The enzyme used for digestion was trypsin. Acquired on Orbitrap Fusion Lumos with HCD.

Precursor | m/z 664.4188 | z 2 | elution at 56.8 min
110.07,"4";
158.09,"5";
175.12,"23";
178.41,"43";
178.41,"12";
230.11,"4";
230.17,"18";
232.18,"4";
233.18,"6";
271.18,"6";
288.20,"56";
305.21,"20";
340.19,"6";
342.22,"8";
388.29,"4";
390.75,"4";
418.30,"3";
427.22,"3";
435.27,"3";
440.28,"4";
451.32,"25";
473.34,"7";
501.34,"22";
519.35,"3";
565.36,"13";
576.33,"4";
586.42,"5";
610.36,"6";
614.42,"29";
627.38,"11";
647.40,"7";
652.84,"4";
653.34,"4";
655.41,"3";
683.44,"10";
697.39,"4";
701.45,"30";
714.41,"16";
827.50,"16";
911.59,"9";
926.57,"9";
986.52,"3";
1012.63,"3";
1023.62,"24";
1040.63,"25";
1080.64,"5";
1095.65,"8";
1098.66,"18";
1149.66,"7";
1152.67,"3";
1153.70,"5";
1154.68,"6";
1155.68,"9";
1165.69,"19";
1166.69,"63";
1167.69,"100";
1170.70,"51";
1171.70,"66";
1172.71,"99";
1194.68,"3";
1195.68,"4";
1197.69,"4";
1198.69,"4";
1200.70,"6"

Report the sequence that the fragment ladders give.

Precursor (2+) at m/z 664.4188: neutral mass 1326.823 Da.

y fragments, read from the C-terminus, starting with one water and one proton (19.018):
y1 175.12: +156.10 = R
y2 288.20: +113.08 = L/I
y 627.38: +339.18 = a stretch of undetermined residues
y 714.41: +87.03 = S
y 827.50: +113.09 = L/I
y 926.57: +99.07 = V
The gap from the last y ion to the whole peptide (MH+) is 401.26, which corresponds to P with the terminal +304.21

b ions read from the N-terminal end; the starting point is a proton (1.007):
b2 501.34: +500.33 = perhaps P + V, after taking off the terminal +304.21 (order unknown)
b3 614.42: +113.08 = L/I
b4 701.45: +87.03 = S
b6 911.59: +210.14 = perhaps L/I + P (order unknown)
b7 1040.63: +129.04 = E
Remainder from the last b ion to MH+ minus water: 269.19 = perhaps L/I + R (order unknown)

From these steps alone: (+304.21)-PVLS[210.14 Da]ELR. Each L may be isoleucine.

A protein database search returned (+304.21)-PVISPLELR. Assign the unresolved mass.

210.14 Da is PL, whose residues add up to 210.137.
Its calculated mass is 1326.820 Da, and the precursor gives 1326.823.

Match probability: 0.99
What each peak is: 158.09 is y1-NH3 | 175.12 is y1 | 271.18 is y2-NH3 | 288.20 is y2 | 305.21 is cleaved tag | 340.19 is internal PLE | 427.22 is internal SPLE | 473.34 is a2 | 501.34 is b2 | 586.42 is a3 | 610.36 is y5-NH3 | 614.42 is b3 | 627.38 is y5 | 655.41 is p-H2O++ | 683.44 is b4-H2O | 697.39 is y6-NH3 | 701.45 is b4 | 714.41 is y6 | 827.50 is y7 | 911.59 is b6 | 926.57 is y8 | 1012.63 is a7 | 1040.63 is b7